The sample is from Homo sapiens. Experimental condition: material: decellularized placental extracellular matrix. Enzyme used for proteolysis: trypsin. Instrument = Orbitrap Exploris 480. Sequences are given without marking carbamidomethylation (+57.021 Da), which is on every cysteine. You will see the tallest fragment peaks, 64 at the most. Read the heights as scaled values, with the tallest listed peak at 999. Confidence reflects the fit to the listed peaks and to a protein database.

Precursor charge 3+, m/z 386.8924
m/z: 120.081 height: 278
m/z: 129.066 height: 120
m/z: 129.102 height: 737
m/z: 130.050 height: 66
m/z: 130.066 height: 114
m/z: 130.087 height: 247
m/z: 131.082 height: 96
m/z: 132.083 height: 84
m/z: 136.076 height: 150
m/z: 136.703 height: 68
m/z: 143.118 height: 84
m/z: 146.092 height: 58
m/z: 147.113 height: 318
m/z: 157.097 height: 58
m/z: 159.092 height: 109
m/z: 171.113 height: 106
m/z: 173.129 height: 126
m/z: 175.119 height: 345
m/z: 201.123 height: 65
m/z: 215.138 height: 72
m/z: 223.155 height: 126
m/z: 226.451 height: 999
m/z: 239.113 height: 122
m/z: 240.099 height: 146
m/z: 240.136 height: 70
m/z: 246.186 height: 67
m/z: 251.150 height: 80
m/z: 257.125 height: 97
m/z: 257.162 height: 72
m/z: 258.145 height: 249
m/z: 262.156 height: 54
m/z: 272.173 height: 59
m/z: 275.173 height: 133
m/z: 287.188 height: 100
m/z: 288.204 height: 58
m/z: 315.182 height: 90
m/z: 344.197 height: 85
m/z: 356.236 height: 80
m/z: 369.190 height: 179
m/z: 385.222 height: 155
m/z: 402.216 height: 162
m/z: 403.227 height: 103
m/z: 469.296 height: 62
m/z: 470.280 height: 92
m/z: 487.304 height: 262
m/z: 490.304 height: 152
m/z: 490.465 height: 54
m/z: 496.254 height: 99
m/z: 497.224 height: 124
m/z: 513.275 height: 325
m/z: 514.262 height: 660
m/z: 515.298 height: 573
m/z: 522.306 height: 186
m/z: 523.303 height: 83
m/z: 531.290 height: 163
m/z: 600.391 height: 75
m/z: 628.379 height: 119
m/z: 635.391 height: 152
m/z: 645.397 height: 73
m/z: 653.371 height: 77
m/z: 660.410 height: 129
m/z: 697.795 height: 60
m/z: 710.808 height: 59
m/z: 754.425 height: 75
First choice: KWSLLQQQK
Estimated confidence: 99%
Modifications: none | Calculated monoisotopic mass: 1157.6557 Da | Precursor mass error: -0.3 ppm | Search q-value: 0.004 | Taxon: Homo sapiens | Specificity: one end was not made by the enzyme | Residues the ladder does not order: none
Assignments:
147.113  y1
275.173  y2
403.227  y3
531.290  y4
344.197  y8³⁺
315.182  b2
402.216  b3
515.298  b4
628.379  b5
129.102  y1-H2O
130.087  y1-NH3
257.162  y2-H2O
258.145  y2-NH3
385.222  y3-H2O
513.275  y4-H2O
514.262  y4-NH3
287.188  a2
487.304  a4
600.391  a5
159.092  W immonium